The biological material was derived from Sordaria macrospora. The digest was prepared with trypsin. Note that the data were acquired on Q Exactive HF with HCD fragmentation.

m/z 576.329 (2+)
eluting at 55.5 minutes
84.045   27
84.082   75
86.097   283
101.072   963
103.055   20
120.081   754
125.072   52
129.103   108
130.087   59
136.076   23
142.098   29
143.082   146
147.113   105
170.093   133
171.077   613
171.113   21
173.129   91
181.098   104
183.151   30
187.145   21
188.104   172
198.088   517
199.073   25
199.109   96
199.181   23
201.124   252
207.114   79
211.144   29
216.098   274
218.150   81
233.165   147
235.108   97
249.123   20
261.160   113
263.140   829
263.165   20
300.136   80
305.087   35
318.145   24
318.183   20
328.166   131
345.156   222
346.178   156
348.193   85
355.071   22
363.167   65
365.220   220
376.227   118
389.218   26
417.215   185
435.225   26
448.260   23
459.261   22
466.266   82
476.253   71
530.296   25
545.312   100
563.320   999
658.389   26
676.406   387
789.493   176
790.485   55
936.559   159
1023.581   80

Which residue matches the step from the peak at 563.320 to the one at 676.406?
Subtraction gives 113.086, which matches the residue mass of leucine or isoleucine (L/I) (113.084).

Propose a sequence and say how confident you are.
#1 (+57.02)-ASFILPTFAK (prob. 90%)

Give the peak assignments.
mz,ion
147.113,y1
218.150,y2
365.220,y3
466.266,y4
563.320,y5
676.406,y6
789.493,y7
936.559,y8
1023.581,y9
216.098,b2
363.167,b3
476.253,b4
129.103,y1-H2O
130.087,y1-NH3
201.124,y2-NH3
348.193,y3-NH3
448.260,y4-H2O
545.312,y5-H2O
658.389,y6-H2O
198.088,b2-H2O
345.156,b3-H2O
101.072,a1
188.104,a2
171.113,internal-PT-CO
181.098,internal-PT-H2O
183.151,internal-LP-CO
199.109,internal-PT
207.114,internal-SF-CO
211.144,internal-LP
233.165,internal-FI-CO
235.108,internal-SF
249.123,internal-TF
261.160,internal-FI
328.166,internal-PTF-H2O
346.178,internal-PTF
417.215,internal-PTFA
459.261,internal-LPTF
84.082,imm(K-NH3)
86.097,imm(L/I)
120.081,imm(F)

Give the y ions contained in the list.
y1, y2, y3, y4, y5, y6, y7, y8 and y9.

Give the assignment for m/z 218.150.
The ion observed at m/z 218.150 is y2. It represents the last 2 residues (AK), charge 1+.